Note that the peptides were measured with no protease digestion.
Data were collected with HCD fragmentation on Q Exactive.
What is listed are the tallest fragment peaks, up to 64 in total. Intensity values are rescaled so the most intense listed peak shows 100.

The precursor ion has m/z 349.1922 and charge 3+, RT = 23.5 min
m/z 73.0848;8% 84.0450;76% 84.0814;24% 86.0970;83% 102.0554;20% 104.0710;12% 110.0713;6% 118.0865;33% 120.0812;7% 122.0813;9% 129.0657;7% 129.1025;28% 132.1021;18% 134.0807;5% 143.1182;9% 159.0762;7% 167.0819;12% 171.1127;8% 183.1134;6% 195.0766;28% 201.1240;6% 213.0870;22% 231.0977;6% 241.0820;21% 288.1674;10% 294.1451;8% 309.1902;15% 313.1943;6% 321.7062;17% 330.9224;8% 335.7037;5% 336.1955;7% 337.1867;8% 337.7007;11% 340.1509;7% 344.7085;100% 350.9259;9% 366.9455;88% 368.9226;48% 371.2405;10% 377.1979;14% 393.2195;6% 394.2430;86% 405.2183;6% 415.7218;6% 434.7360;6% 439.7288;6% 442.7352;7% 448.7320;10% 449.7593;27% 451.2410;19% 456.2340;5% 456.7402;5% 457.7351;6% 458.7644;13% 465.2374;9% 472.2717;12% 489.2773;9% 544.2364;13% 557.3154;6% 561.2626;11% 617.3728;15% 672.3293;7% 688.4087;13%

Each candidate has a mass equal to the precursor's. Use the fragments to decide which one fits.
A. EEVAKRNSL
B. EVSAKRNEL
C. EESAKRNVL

Result: A, EEVAKRNSL. Number of matched b and y ions: 9 for A, 5 for B and 4 for C.

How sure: 0.99
Fragment matches:
* 132.1021 = y1 +L
* 489.2773 = y4 +RNS
* 617.3728 = y5 +K
* 309.1902 = y5++
* 688.4087 = y6 +A
* 344.7085 = y6++
* 394.2430 = y7++ +V
* 458.7644 = y8++ +E
* 457.7351 = b8++
* 201.1240 = y2-H2O
* 335.7037 = y6-H2O++
* 336.1955 = y6-NH3++
* 449.7593 = y8-H2O++
* 241.0820 = b2-H2O
* 340.1509 = b3-H2O
* 405.2183 = b7-H2O++
* 448.7320 = b8-H2O++
* 102.0554 = a1
* 231.0977 = a2
* 143.1182 = internal-VA-CO
* 171.1127 = internal-VA
* 84.0450 = imm(E-H2O)
* 84.0814 = imm(K-NH3)
* 86.0970 = imm(L/I)